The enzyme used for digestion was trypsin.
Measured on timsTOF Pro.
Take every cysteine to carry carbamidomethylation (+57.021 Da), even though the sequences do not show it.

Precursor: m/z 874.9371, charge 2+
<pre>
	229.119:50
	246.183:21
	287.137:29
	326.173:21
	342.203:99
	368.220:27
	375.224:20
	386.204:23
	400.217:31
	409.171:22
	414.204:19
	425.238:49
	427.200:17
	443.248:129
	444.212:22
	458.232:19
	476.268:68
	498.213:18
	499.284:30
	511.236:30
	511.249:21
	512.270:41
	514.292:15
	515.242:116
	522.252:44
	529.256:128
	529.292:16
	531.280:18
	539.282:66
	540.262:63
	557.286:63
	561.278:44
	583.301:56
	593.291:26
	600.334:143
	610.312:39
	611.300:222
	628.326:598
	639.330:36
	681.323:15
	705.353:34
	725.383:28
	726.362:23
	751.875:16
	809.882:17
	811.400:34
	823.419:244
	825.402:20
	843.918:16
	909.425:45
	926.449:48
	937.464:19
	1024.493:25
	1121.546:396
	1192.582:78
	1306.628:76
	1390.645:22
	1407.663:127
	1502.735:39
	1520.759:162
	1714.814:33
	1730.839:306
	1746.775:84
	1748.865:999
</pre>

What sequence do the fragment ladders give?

Precursor m/z 874.9371, charge 2+, neutral mass 1747.860 Da.

The y series goes from the C-terminus, and its starting value is water plus a proton (19.018):
y2 246.183: +227.165 = tentatively K + V, order unknown
y3 375.224: +129.041 = E
y4 476.268: +101.044 = T
y5 639.330: +163.062 = Y
y6 726.362: +87.032 = S
y7 823.419: +97.057 = P
y8 937.464: +114.045 = N
y9 1024.493: +87.029 = S
y10 1121.546: +97.053 = P
y11 1192.582: +71.036 = A
y12 1306.628: +114.046 = N
y13 1407.663: +101.035 = T
y14 1520.759: +113.096 = L/I
The whole peptide (MH+) lies 228.11 above the last y ion, matching tentatively D + L/I, or E + V, or M + P, order unknown

Beginning at a proton (1.007), read the b ions from the N-terminus:
b2 229.119: +228.112 = tentatively D + L/I, or E + V, or M + P, order unknown
b3 342.203: +113.084 = L/I
b4 443.248: +101.045 = T
b5 557.286: +114.038 = N
b6 628.326: +71.040 = A
b7 725.383: +97.057 = P
b9 926.449: +201.066 = tentatively N + S, order unknown

Putting the steps together: <gap 228.112>LTNAPSNPSYTE<gap 227.165>. This is not a full sequence. Leu and Ile weigh the same, so both are written L.

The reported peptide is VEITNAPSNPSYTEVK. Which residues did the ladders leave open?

228.112 Da is VE, whose residues add up to 228.111.
227.165 Da is VK, whose residues add up to 227.163.
Its calculated mass is 1747.863 Da, and the precursor gives 1747.860.

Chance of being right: 99%
Interpreted peaks: 1748.865 (p), 628.326 (b6), 1121.546 (y10), 823.419 (y7), 611.300 (b6-NH3), 1520.759 (y14), 600.334 (a6), 443.248 (b4), 1407.663 (y13), 342.203 (b3), 1192.582 (y11), 1306.628 (y12), 476.268 (y4), 539.282 (b5-H2O), 540.262 (b5-NH3), 557.286 (b5), 229.119 (b2), 425.238 (b4-H2O), 926.449 (b9), 909.425 (b9-NH3), 561.278 (y10++), 610.312 (b6-H2O), 1502.735 (y14-H2O), 639.330 (y5), 400.217 (int ITNA), 287.137 (int TNA), 725.383 (b7), 1024.493 (y9), 726.362 (y6), 1390.645 (y13-NH3), 246.183 (y2), 825.402 (y15++), 375.224 (y3), 937.464 (y8), 751.875 (y14-H2O++)